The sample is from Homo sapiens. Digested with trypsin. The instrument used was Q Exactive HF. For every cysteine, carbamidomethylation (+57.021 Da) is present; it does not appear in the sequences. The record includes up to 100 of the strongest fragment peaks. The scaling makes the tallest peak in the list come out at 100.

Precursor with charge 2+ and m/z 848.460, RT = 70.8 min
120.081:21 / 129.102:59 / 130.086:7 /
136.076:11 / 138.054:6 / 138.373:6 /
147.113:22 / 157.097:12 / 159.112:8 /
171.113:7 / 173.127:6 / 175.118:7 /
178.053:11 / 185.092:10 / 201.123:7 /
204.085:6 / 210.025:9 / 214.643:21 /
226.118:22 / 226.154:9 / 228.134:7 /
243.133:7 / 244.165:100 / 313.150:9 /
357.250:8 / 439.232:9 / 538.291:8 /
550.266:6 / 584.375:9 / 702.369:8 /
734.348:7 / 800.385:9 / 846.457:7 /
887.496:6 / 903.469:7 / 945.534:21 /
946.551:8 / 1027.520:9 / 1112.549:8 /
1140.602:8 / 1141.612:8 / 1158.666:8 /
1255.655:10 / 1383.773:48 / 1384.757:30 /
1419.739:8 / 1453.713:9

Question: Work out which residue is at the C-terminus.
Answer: K (lysine).

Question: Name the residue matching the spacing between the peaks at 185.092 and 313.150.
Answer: With a residue mass of 128.059, glutamine (Q) matches the gap of 128.058.

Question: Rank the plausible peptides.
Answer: SPQPQNVVFDVQIPK
Confidence: near certain

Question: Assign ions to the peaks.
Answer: y2 (244.165), y1-H2O (129.102), y12 (1383.773), internal PQ (226.118), y1 (147.113), imm F (120.081), y8 (945.534), a2 (157.097), b2 (185.092), y5 (584.375), y2-H2O (226.154), internal PQNV (439.232), b3 (313.150), y10-NH3 (1141.612), y3 (357.250), b10 (1112.549), internal VQ (228.134), y1-NH3 (130.086), b7-NH3 (734.348)

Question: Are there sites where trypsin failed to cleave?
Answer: None present.